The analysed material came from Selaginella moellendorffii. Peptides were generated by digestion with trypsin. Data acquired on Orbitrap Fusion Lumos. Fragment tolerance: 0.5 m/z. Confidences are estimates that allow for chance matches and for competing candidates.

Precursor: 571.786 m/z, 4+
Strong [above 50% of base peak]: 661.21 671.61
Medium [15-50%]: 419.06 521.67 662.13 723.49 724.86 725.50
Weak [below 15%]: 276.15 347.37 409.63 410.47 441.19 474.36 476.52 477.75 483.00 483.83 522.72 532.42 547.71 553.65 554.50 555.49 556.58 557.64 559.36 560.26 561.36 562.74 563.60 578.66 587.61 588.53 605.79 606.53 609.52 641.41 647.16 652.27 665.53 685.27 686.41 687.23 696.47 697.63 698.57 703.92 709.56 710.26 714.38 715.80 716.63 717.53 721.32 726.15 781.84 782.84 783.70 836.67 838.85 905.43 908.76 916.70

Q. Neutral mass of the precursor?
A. Evaluating 4 × (m/z − 1.00728) gives 2283.115 Da.

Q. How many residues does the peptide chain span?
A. Residues: 20.

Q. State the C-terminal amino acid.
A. Arginine, written R.

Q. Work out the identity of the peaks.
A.
- 587.61: y10 2+
- 661.21: y11 2+ +F
- 521.67: y13 3+ +LQ
- 559.36: y14 3+ +N
- 723.49: b7
- 419.06: b8 2+ +L
- 483.00: b9 2+ +Q
- 556.58: b10 2+ +F

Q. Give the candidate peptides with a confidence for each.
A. AHAESINLQFEKPVDEETAR
Reliability: secure

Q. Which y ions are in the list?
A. y10, y11, y13 and y14.